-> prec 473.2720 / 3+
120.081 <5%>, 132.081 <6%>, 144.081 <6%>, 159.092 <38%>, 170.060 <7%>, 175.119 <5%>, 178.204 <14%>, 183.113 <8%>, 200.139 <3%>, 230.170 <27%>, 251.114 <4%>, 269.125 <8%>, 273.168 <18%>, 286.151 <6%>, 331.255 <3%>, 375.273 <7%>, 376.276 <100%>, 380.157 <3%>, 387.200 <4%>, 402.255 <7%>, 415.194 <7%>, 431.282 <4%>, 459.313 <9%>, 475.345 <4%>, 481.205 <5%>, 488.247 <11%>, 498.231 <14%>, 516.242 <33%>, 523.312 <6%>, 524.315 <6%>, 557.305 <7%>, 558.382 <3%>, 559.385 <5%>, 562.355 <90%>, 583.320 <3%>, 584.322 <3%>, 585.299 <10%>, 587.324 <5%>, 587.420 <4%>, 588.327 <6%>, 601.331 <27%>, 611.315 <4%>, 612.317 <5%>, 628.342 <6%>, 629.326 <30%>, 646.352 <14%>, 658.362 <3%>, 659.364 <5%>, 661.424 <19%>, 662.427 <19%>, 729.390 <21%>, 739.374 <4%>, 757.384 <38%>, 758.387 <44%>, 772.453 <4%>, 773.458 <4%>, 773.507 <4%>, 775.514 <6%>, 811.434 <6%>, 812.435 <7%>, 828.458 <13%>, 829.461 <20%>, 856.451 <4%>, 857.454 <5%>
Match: ERETLQVWK(+229.16)
Confidence in the match: 99%
Lower-ranked matches: nothing close
Modifications: a TMT 6/10/11-plex tag on K9; Precursor mass error: +1.0 ppm; Intensity explained: 63%; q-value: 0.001; Protein match: N-acylglucosamine 2-epimerase (Renbp, P82343); Organism: Mus musculus; Neutral mass: 1416.794 Da; Residues the ladder does not order: E1-R2
Interpreted peaks:
159.09  W immonium
230.17  cleaved tag
269.13  b2-NH3
273.17  y2-NH3^2
286.15  b2
376.28  y1
387.20  a3
415.19  b3
488.25  a4
498.23  b4-H2O
516.24  b4
562.36  y2
601.33  a5
611.32  b5-H2O
629.33  b5
661.42  y3
729.39  a6
739.37  b6-H2O
757.38  b6
772.45  y4-NH3
828.46  a7
856.45  b7

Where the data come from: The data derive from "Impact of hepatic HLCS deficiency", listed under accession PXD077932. Taxonomy: Mus musculus. Recorded for this sample: run type: fraction series; material: liver; genotype: Hlcs floxed; time: 24 h fasted; tmt mix: eGFP-injected control and iCre-injected Hlcs liver knockout; fraction: 16. Protease for the digest: trypsin. The peptide ions were fragmented by HCD; the mass spectrometer was Orbitrap Fusion Lumos.